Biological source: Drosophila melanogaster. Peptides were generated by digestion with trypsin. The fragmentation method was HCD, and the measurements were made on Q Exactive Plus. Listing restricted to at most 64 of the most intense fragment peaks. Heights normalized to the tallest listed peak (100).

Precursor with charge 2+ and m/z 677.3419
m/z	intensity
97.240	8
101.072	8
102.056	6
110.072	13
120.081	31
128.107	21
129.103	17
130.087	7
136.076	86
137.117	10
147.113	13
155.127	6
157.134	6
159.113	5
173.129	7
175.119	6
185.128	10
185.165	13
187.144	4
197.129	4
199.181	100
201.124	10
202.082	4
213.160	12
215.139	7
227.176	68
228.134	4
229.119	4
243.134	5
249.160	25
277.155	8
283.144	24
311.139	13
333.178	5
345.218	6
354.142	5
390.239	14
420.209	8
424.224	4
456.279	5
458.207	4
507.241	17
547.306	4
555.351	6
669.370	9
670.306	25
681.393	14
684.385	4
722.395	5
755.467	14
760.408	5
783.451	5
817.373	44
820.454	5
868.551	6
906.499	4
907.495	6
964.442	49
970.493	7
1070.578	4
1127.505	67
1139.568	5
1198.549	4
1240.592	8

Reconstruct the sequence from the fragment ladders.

The precursor, m/z 677.3419 with charge state 2+, has neutral mass 1352.669 Da.

y ions in order from the C-terminus, measured from water plus a proton (19.018):
y1 147.113: +128.095 = K
y? 333.178: +186.065 = a gap, perhaps W, or A + D, or E + G
y? 420.209: +87.031 = S
y? 507.241: +87.032 = S
y? 670.306: +163.065 = Y
y? 817.373: +147.067 = F
y? 964.442: +147.069 = F
y? 1127.505: +163.063 = Y
y? 1240.592: +113.087 = L/I
Delta (MH+ - last y): 113.08 = L/I

b ions, from the N-terminus, starting at a proton (1.007):
b2 227.176: +226.169 = a gap consistent with L/I + L/I
b3 390.239: +163.063 = Y

Putting the steps together: LLYFFYSS(186.065 Da)K. This is not a full sequence. Leu and Ile weigh the same, so both are written L.

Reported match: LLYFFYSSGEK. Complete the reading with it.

- GE: calculated 186.064, observed 186.065
Total: 1352.665 Da calculated, 1352.669 Da from the precursor.

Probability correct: 99%
Peaks accounted for:
199.181: a2
136.076: Y immonium
227.176: b2
1127.505: y9
964.442: y8
817.373: y7
120.081: F immonium
670.306: y6
249.160: int LY-CO
283.144: int YF-CO
129.103: y1-H2O
507.241: y5
390.239: b3
147.113: y1
311.139: int YF
420.209: y4
1240.592: y10
277.155: int LY
130.087: y1-NH3
102.056: E immonium
333.178: y3
458.207: int YFF
424.224: int LYF